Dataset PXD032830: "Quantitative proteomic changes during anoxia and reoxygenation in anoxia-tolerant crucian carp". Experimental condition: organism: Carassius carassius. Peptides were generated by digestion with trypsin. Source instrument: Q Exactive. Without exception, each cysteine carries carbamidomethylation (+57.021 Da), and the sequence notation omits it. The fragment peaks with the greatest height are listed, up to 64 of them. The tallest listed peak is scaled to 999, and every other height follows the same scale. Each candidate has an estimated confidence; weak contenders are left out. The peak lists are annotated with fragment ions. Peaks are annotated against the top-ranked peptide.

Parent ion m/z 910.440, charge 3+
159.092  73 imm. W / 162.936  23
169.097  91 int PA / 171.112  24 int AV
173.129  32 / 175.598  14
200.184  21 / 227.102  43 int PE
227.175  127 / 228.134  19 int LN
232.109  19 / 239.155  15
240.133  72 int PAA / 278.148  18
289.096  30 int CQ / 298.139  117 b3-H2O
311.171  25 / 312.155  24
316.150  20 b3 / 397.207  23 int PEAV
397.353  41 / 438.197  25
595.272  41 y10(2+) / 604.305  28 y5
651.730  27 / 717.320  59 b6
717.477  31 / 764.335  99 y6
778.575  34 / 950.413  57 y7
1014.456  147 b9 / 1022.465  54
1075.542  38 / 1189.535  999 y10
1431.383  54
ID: VDTLCQPEAVSAVAVPAAWCSLNRD
Posterior probability: 90%
Other possibilities: n/a
Formula: C116H185N33O39S2 | Theoretical neutral mass: 2728.2949 Da | Matched intensity: 76% | Residues whose order the peaks leave open: V1-T3, L4-Q6, P7-A9, V10-V15, P16-A18, S21-D25